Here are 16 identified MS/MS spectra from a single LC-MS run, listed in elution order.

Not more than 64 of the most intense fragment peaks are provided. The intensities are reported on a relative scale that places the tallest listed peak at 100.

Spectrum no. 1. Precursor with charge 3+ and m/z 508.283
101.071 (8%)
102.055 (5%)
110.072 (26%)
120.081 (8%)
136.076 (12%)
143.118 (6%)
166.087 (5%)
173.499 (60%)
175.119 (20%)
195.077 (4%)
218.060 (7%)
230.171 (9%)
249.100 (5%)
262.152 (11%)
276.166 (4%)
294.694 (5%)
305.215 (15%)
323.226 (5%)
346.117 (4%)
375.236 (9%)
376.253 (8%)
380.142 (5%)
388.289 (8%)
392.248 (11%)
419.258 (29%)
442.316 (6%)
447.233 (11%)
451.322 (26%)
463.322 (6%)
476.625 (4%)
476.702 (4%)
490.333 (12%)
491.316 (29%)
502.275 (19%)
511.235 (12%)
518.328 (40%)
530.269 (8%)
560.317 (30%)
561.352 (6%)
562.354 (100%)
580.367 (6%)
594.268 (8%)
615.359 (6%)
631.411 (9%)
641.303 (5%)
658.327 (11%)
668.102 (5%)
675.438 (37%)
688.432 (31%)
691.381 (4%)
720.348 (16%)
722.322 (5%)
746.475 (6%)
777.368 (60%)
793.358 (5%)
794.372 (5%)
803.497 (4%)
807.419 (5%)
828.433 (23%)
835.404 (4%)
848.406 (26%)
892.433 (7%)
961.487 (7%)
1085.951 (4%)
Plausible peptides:
1) (+304.21)-SVALAGC(+57.02)GQLSR (99%)
Share of listed intensity explained: 45% | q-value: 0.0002
Labelled peaks: 175.119: y1 +R | 262.152: y2 +S | 375.236: y3 +L | 560.317: y5 +GQ | 720.348: y6 +C(+57.02) | 777.368: y7 +G | 848.406: y8 +A | 961.487: y9 +L | 392.248: b1 +(+304.21)-S | 491.316: b2 +V | 562.354: b3 +A | 675.438: b4 +L | 746.475: b5 +A | 803.497: b6 +G | 463.322: a2 | 218.060: internal GC(+57.02) | 346.117: internal C(+57.02)GQ | 101.071: imm Q | 305.215: whole tag

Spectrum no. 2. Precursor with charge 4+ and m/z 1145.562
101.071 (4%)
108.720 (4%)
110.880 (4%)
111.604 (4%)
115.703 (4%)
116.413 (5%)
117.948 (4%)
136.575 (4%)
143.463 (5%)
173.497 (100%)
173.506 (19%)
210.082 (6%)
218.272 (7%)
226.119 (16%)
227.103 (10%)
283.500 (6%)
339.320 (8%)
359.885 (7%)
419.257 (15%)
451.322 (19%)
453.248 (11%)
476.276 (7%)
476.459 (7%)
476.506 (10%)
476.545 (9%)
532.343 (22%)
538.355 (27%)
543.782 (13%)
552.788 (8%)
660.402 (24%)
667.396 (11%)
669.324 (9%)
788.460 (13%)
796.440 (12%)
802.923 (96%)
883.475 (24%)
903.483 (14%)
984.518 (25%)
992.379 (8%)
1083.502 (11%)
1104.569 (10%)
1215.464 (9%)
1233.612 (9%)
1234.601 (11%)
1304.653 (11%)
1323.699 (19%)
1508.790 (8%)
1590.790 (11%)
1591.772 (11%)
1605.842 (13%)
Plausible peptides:
1) (+304.21)-NIQQDNSEAGTQPQVQTDGQQTSQSPPSPELTSEESK(+304.21) (90%)
Share of listed intensity explained: 57% | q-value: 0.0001
Labelled peaks: 451.322: y1 +K(+304.21) | 538.355: y2 +S | 667.396: y3 +E | 796.440: y4 +E | 883.475: y5 +S | 984.518: y6 +T | 1323.699: y9 +PEL | 802.923: y12++ +PPS | 419.257: b1 +(+304.21)-N | 532.343: b2 +I | 660.402: b3 +Q | 788.460: b4 +Q | 903.483: b5 +D | 1104.569: b7 +NS | 1233.612: b8 +E | 1304.653: b9 +A | 1590.790: b12 +GTQ | 226.119: internal QP | 227.103: internal PE | 453.248: internal QPQV | 669.324: internal PQVQTD | 101.071: imm Q

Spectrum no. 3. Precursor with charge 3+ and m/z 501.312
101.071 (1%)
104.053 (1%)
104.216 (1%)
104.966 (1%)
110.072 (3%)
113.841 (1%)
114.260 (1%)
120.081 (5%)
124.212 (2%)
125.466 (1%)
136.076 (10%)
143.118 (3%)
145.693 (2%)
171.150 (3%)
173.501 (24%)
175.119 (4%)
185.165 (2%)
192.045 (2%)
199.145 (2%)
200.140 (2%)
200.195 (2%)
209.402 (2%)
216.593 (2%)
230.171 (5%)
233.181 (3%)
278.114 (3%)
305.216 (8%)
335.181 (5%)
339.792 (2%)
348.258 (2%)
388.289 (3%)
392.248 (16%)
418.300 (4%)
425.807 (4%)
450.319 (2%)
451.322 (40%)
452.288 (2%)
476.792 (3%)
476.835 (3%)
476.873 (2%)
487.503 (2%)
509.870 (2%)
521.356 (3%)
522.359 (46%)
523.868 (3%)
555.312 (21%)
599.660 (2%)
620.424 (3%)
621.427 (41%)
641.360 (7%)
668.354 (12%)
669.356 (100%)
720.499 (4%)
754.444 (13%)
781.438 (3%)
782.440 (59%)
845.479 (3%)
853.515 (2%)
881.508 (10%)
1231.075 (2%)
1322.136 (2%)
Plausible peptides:
1) (+304.21)-SYNLVVAK(+304.21) (99%)
Share of listed intensity explained: 74% | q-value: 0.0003
Labelled peaks: 451.322: y1 +K(+304.21) | 522.359: y2 +A | 621.427: y3 +V | 720.499: y4 +V | 392.248: b1 +(+304.21)-S | 555.312: b2 +Y | 669.356: b3 +N | 782.440: b4 +L | 881.508: b5 +V | 641.360: a3 | 754.444: a4 | 853.515: a5 | 171.150: internal VV-CO | 199.145: internal VV | 278.114: internal YN | 136.076: imm Y | 305.216: whole tag

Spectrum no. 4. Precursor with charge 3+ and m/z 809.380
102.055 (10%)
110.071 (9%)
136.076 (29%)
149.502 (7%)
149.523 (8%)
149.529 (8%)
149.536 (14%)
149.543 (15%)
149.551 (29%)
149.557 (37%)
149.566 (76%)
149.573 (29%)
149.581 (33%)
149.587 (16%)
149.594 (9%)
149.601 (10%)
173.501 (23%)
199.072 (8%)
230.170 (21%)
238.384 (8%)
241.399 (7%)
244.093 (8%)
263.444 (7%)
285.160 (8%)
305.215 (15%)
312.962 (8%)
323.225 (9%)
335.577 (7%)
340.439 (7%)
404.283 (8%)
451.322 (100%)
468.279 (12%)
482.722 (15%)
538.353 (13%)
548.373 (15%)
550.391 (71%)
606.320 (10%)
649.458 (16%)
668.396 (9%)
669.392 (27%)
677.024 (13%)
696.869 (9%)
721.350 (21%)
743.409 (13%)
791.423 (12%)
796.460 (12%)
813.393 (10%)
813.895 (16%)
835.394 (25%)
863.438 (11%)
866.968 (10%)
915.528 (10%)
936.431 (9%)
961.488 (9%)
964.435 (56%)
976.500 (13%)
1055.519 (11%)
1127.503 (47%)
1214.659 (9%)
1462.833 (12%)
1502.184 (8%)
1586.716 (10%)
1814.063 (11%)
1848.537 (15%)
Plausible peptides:
1) (+304.21)-DWDNEYC(+57.02)SNEC(+57.02)VVK(+304.21) (99%)
Share of listed intensity explained: 35% | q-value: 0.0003
Labelled peaks: 451.322: y1 +K(+304.21) | 550.391: y2 +V | 649.458: y3 +V | 606.320: b2 +(+304.21)-DW | 721.350: b3 +D | 835.394: b4 +N | 964.435: b5 +E | 1127.503: b6 +Y | 102.055: imm E | 136.076: imm Y | 305.215: whole tag

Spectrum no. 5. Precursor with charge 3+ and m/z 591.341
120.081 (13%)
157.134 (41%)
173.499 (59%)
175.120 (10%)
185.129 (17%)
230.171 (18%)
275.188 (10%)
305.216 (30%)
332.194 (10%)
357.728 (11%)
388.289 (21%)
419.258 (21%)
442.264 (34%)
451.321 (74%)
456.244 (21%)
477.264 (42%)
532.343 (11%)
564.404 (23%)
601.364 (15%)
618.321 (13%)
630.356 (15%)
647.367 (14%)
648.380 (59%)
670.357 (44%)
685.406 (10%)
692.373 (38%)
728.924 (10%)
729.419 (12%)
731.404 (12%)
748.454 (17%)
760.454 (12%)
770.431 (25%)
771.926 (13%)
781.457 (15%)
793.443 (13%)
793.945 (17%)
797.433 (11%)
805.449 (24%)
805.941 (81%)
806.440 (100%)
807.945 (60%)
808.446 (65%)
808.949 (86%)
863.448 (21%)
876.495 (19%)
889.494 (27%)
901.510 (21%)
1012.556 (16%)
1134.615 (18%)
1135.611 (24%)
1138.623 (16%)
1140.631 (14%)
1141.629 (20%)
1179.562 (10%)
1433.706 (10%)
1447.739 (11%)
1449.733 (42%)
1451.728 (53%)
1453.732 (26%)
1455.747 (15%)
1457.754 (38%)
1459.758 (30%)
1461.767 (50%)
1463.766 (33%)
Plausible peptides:
1) (+304.21)-NPNLQGLLSAEGVR (90%)
Share of listed intensity explained: 8% | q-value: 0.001
Labelled peaks: 175.120: y1 +R | 618.321: y6 | 731.404: y7 +L | 901.510: y9 +GL | 419.258: b1 +(+304.21)-N | 630.356: b3 +PN | 1012.556: y10-NH3 | 305.216: whole tag

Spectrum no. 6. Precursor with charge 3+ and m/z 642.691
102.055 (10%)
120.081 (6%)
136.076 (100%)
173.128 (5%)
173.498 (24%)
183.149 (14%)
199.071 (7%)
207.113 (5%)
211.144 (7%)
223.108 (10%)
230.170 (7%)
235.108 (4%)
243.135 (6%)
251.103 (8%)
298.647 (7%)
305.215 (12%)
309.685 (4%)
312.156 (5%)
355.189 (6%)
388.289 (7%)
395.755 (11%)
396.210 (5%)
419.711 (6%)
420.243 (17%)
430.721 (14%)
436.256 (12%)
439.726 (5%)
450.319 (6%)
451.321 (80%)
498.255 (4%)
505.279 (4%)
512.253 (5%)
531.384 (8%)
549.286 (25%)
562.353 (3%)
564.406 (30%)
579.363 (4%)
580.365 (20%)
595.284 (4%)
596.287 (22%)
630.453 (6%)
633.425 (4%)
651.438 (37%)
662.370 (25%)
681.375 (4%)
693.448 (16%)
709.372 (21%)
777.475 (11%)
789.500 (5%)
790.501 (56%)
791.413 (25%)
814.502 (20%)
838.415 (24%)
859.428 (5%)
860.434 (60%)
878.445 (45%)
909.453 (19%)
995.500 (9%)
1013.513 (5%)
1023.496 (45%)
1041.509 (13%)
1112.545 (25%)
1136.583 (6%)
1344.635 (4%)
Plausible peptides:
1) (+304.21)-MC(+57.02)LEANIPLEK(+304.21) (90%)
Share of listed intensity explained: 36% | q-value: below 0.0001
Labelled peaks: 451.321: y1 +K(+304.21) | 580.365: y2 +E | 693.448: y3 +L | 790.501: y4 +P | 395.755: y4++ | 436.256: b1 +(+304.21)-M | 596.287: b2 +C(+57.02) | 709.372: b3 +L | 838.415: b4 +E | 909.453: b5 +A | 1023.496: b6 +N | 1136.583: b7 +I | 562.353: y2-H2O | 681.375: a3 | 995.500: a6 | 102.055: imm E | 305.215: whole tag

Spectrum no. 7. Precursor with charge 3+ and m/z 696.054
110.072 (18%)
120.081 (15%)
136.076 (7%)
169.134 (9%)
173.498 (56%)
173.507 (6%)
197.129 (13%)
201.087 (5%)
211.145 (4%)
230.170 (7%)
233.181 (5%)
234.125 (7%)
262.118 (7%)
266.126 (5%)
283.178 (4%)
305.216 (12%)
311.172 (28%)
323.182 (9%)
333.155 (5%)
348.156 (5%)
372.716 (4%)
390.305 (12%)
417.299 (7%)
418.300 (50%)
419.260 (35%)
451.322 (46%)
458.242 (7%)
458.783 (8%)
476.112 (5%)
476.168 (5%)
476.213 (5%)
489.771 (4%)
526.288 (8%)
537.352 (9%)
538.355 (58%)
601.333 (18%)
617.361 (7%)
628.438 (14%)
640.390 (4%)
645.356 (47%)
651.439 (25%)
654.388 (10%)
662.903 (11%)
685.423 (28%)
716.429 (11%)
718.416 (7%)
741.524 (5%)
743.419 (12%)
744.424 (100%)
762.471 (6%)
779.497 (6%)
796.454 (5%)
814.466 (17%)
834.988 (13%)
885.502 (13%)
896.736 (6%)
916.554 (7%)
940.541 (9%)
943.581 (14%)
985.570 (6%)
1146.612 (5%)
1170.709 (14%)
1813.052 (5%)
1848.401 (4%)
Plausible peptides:
1) (+304.21)-NPEVPVNFAEFSK(+304.21) (99%)
Share of listed intensity explained: 54% | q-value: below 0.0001
Labelled peaks: 451.322: y1 +K(+304.21) | 538.355: y2 +S | 685.423: y3 +F | 814.466: y4 +E | 885.502: y5 +A | 1146.612: y7 +NF | 419.260: b1 +(+304.21)-N | 645.356: b3 +PE | 744.424: b4 +V | 940.541: b6 +PV | 796.454: y4-H2O | 617.361: a3 | 716.429: a4 | 169.134: internal VP-CO | 197.129: internal VP | 201.087: internal AE | 234.125: internal NF-CO | 262.118: internal NF | 311.172: internal PVN | 333.155: internal NFA | 348.156: internal FAE | 458.242: internal PVNF | 120.081: imm F | 305.216: whole tag
Probable second peptide in the scan: (+304.21)-IPLLSDLNHQISK(+304.21) (3+), giving 628.438: b3 | 651.439: y3 | 741.524: b4 | 779.497: y4 | 916.554: y5 | 943.581: b6 | 1170.709: b8

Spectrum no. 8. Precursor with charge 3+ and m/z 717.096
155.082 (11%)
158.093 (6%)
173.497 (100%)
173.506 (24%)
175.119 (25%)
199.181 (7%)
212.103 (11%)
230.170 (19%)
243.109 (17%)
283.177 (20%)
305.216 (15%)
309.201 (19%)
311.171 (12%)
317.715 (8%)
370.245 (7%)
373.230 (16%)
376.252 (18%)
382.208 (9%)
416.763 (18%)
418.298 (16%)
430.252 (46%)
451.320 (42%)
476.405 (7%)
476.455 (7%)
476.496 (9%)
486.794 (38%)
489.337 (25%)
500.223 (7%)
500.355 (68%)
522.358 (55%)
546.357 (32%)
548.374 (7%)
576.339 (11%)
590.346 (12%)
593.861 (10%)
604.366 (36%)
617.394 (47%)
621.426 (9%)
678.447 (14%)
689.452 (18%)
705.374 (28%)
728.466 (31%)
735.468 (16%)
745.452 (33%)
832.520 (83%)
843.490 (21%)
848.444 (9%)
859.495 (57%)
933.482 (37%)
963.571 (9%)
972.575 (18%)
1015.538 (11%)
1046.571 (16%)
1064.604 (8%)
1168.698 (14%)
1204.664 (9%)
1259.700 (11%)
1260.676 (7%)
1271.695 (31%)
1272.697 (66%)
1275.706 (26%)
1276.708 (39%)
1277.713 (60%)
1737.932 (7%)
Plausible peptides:
1) (+304.21)-AIGAQNLLTMPGGVAK(+304.21) (99%)
Share of listed intensity explained: 35% | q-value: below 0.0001
Labelled peaks: 451.320: y1 +K(+304.21) | 522.358: y2 +A | 621.426: y3 +V | 678.447: y4 +G | 735.468: y5 +G | 832.520: y6 +P | 416.763: y6++ | 1064.604: y8 +TM | 376.252: b1 +(+304.21)-A | 489.337: b2 +I | 546.357: b3 +G | 617.394: b4 +A | 745.452: b5 +Q | 859.495: b6 +N | 972.575: b7 +L | 1168.698: b9-H2O | 212.103: internal PGG | 311.171: internal PGGV | 382.208: internal PGGVA | 305.216: whole tag
Probable second peptide in the scan: (+304.21)-LGDDIDLIVR (2+), giving 175.119: y1 | 500.355: y4 | 590.346: b3 | 705.374: b4 | 728.466: y6 | 843.490: y7 | 933.482: b6 | 1015.538: y9 | 1046.571: b7

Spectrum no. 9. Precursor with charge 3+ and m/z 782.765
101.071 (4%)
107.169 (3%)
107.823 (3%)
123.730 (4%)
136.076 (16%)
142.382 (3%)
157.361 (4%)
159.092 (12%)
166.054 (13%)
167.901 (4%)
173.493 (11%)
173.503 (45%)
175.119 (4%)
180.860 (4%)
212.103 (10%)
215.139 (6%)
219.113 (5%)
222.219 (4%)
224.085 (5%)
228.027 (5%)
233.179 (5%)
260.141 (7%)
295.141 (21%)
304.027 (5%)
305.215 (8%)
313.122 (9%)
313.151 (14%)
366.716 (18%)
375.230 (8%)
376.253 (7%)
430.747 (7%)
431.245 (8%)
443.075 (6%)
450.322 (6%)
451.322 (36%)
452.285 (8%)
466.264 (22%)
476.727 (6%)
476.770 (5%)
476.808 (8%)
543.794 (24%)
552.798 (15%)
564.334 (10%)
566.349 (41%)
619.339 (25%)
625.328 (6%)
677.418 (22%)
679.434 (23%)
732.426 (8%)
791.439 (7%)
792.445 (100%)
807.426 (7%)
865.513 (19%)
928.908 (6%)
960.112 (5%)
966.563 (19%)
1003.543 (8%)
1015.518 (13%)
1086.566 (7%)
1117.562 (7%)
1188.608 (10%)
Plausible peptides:
1) (+304.21)-ATSIDPNTYITWIDK(+304.21) (99%)
Share of listed intensity explained: 49% | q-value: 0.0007
Labelled peaks: 451.322: y1 +K(+304.21) | 566.349: y2 +D | 679.434: y3 +I | 865.513: y4 +W | 966.563: y5 +T | 376.253: b1 +(+304.21)-A | 564.334: b3 +TS | 677.418: b4 +I | 792.445: b5 +D | 1003.543: b7 +PN | 212.103: internal PN | 215.139: internal IT | 295.141: internal PNT-H2O | 313.151: internal PNT | 136.076: imm Y | 159.092: imm W | 305.215: whole tag

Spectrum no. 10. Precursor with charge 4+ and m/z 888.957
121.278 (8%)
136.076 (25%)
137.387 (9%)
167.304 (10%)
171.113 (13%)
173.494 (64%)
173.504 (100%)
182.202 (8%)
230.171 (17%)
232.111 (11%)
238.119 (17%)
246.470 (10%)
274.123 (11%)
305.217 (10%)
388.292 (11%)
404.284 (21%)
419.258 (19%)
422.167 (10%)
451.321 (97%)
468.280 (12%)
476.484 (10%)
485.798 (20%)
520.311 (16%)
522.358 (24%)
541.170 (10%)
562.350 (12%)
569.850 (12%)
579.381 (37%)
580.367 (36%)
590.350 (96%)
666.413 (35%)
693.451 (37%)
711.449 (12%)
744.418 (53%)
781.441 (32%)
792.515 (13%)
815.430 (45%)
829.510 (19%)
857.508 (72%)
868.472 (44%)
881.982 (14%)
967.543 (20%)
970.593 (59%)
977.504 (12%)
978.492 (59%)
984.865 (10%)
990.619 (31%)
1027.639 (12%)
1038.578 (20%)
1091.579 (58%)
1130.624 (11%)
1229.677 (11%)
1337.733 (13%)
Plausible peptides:
1) (+304.21)-YFEAYLPQGTASSSNPSAC(+57.02)LNPTVLEK(+304.21) (90%)
Share of listed intensity explained: 30% | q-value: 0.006
Labelled peaks: 451.321: y1 +K(+304.21) | 580.367: y2 +E | 693.451: y3 +L | 792.515: y4 +V | 990.619: y6 +PT | 468.280: b1 +(+304.21)-Y | 815.430: b4 +FEA | 978.492: b5 +Y | 1091.579: b6 +L | 562.350: y2-H2O | 136.076: imm Y | 305.217: whole tag
Probable second peptide in the scan: (+304.21)-VGEPGILC(+57.02)VDC(+57.02)SEAGPGTLGLEAVSDSGAK(+304.21) (4+), giving 522.358: y2 | 579.381: y3 | 590.350: b3 | 666.413: y4 | 781.441: y5 | 857.508: b6 | 868.472: y6 | 967.543: y7 | 970.593: b7 | 1038.578: y8 | 1130.624: b8 | 1337.733: y11

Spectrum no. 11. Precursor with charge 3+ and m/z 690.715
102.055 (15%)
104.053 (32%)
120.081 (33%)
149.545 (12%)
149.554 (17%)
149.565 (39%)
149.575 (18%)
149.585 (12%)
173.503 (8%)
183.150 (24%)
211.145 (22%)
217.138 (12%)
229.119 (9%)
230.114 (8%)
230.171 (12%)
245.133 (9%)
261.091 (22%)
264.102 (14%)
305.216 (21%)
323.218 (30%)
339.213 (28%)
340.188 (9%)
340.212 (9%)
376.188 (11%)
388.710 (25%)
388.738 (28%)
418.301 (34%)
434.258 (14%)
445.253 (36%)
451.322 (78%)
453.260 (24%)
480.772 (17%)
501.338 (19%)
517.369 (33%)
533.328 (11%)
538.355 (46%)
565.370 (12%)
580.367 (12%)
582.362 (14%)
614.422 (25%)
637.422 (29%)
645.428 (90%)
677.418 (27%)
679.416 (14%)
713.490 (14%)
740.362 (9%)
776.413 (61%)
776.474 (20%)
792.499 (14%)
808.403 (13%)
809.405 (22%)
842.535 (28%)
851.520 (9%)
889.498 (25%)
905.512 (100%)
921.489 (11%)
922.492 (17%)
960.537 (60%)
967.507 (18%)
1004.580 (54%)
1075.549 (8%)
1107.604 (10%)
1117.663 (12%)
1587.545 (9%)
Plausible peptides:
1) (+304.21)-RAIEDADWIMNK(+304.21) (90%)
Share of listed intensity explained: 27% | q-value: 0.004
Labelled peaks: 451.322: y1 +K(+304.21) | 565.370: y2 +N | 645.428: b3 +(+304.21)-RAI | 323.218: b3++ | 889.498: b5 +ED | 445.253: b5++ | 960.537: b6 +A | 480.772: b6++ | 1075.549: b7 +D | 340.188: y3-NH3++ | 102.055: imm E | 104.053: imm M

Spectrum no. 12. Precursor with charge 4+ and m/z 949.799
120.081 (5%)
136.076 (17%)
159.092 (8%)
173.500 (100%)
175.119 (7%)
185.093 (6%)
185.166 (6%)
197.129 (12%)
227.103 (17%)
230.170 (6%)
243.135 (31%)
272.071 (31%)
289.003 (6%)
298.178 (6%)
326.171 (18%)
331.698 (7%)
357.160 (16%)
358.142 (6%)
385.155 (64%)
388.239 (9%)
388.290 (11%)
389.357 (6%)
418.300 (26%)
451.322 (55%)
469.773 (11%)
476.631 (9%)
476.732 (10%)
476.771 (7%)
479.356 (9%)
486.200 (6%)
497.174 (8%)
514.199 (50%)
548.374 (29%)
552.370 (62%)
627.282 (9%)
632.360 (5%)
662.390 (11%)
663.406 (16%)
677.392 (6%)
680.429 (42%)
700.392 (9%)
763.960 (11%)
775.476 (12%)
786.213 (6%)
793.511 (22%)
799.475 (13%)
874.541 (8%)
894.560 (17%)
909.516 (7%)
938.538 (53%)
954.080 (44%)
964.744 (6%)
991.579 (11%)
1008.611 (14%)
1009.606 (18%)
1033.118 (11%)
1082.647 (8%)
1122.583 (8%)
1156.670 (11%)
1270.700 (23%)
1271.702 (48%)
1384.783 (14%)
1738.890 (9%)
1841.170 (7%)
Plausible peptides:
1) (+304.21)-LPM(+15.99)LYPEVIQQVSAPVIASTTQEK(+304.21)PK(+304.21) (90%)
Share of listed intensity explained: 27% | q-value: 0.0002
Labelled peaks: 451.322: y1 +K(+304.21) | 548.374: y2 +P | 763.960: y8++ | 799.475: y9++ +A | 954.080: y12++ +PVI | 1033.118: y14++ +SA | 1082.647: y15++ +V | 418.300: b1 +(+304.21)-L | 662.390: b3 +PM(+15.99) | 775.476: b4 +L | 938.538: b5 +Y | 874.541: b5-CH4SO | 326.171: internal PEV | 136.076: imm Y

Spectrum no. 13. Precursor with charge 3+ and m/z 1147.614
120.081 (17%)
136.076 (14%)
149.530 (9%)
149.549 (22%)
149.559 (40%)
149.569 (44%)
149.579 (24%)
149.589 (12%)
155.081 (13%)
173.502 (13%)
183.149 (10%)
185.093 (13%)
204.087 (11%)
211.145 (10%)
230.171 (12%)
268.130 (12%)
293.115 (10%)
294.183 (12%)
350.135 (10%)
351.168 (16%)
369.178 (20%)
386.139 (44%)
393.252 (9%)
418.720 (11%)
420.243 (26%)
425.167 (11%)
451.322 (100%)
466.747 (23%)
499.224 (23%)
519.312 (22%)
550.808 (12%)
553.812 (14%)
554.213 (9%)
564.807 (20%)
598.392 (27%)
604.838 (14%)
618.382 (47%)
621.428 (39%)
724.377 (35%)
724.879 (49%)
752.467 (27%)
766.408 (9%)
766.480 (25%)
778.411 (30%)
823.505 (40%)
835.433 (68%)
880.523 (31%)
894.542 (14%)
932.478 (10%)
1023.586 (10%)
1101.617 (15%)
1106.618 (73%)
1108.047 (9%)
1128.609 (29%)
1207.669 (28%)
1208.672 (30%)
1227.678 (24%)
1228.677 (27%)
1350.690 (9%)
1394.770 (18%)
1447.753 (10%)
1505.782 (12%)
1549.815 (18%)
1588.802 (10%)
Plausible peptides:
1) (+304.21)-DVVC(+57.02)GPPVVSFSPSTTISVTPEGGPAFK(+304.21) (99%)
Share of listed intensity explained: 49% | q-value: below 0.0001
Labelled peaks: 451.322: y1 +K(+304.21) | 598.392: y2 +F | 766.480: y4 +PA | 823.505: y5 +G | 880.523: y6 +G | 1106.618: y8 +PE | 553.812: y8++ | 1207.669: y9 +T | 420.243: b1 +(+304.21)-D | 519.312: b2 +V | 618.382: b3 +V | 778.411: b4 +C(+57.02) | 835.433: b5 +G | 932.478: b6 +P | 1128.609: b8 +PV | 1227.678: b9 +V | 155.081: internal GP | 185.093: internal SP | 294.183: internal PPV | 393.252: internal PPVV | 120.081: imm F | 1208.672: y9 M+1 | 1228.677: b9 M+1

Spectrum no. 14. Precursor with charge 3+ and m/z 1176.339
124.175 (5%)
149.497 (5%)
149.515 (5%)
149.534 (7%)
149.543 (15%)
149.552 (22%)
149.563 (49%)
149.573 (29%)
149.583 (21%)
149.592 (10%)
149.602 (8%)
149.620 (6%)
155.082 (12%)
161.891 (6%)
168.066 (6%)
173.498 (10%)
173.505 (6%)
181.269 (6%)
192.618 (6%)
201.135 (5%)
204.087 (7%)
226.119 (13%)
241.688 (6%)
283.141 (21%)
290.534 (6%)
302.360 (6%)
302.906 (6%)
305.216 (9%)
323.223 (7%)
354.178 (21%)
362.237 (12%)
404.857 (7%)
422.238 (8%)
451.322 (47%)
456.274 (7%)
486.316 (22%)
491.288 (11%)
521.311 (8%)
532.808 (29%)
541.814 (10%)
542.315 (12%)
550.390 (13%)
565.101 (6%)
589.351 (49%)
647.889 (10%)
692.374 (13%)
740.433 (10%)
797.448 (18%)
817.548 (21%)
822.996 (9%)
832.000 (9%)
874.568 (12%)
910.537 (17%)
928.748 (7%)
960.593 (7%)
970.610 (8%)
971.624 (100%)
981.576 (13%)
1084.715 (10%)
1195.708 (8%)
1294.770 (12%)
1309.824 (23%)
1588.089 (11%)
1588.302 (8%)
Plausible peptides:
1) (+304.21)-GPPPSGIATLVSGIAGGGAPGQAPGALPGPGLVK(+304.21) (90%)
Share of listed intensity explained: 47% | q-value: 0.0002
Labelled peaks: 451.322: y1 +K(+304.21) | 550.390: y2 +V | 817.548: y5 +PGL | 874.568: y6 +G | 971.624: y7 +P | 486.316: y7++ | 1084.715: y8 +L | 1309.824: y11 +PGA | 832.000: y15++ | 362.237: b1 +(+304.21)-G | 740.433: b5 | 797.448: b6 +G | 910.537: b7 +I | 981.576: b8 +A | 1195.708: b10 +TL | 1294.770: b11 +V | 226.119: internal GAP | 283.141: internal PGQ | 354.178: internal APGQ | 422.238: internal PGPGL | 521.311: internal PGPGLV | 305.216: whole tag

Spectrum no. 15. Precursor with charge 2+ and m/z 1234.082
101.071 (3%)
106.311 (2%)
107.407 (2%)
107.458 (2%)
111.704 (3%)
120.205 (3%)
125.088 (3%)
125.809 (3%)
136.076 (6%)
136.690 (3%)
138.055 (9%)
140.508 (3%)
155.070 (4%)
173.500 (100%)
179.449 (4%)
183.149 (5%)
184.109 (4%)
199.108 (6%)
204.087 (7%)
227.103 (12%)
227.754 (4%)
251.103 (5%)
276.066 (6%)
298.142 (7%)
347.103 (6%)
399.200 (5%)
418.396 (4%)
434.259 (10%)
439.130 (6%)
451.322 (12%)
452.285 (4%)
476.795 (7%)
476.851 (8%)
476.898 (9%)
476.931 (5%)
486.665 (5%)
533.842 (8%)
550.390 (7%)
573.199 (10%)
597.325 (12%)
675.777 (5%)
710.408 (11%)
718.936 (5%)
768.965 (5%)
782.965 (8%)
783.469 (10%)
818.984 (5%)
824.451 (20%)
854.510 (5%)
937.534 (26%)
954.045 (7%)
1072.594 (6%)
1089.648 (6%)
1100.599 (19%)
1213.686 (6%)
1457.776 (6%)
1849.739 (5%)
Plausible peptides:
1) (+304.21)-EYLNLYLQDSPEAC(+57.02)DYGL (90%)
Share of listed intensity explained: 30% | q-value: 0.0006
Labelled peaks: 434.259: b1 +(+304.21)-E | 597.325: b2 +Y | 710.408: b3 +L | 824.451: b4 +N | 937.534: b5 +L | 1100.599: b6 +Y | 1213.686: b7 +L | 298.142: internal PEA | 347.103: internal AC(+57.02)D | 439.130: internal C(+57.02)DY | 573.199: internal PEAC(+57.02)D | 101.071: imm Q | 136.076: imm Y

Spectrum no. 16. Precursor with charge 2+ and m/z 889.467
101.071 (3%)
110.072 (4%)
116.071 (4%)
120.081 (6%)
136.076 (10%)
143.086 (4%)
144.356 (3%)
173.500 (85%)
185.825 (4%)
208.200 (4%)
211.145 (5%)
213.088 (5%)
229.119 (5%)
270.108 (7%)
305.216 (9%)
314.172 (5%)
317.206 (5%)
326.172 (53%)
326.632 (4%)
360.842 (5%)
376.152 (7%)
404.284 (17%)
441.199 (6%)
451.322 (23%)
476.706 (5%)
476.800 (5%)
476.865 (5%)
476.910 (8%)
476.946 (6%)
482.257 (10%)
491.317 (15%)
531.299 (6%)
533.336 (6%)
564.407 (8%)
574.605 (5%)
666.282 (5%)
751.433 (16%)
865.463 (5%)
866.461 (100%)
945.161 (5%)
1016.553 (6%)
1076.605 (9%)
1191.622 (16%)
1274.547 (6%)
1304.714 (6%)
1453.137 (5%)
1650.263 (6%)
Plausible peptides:
1) (+304.21)-VSPYDPLDLQMVP (90%)
Share of listed intensity explained: 49% | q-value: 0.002
Labelled peaks: 116.071: y1 +P | 404.284: b1 +(+304.21)-V | 491.317: b2 +S | 751.433: b4 +PY | 866.461: b5 +D | 1076.605: b7 +PL | 1191.622: b8 +D | 1304.714: b9 +L | 326.172: internal DPL | 376.152: internal PYD | 441.199: internal DPLD | 101.071: imm Q | 136.076: imm Y | 305.216: whole tag

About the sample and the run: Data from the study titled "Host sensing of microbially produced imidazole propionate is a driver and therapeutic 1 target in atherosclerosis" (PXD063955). The biological source of the sample is Mus musculus. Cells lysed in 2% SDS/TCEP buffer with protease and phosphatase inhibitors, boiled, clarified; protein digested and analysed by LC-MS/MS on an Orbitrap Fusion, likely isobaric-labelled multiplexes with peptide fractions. Proteins were cut into peptides with trypsin. Recorded with HCD fragmentation (instrument: Orbitrap Fusion).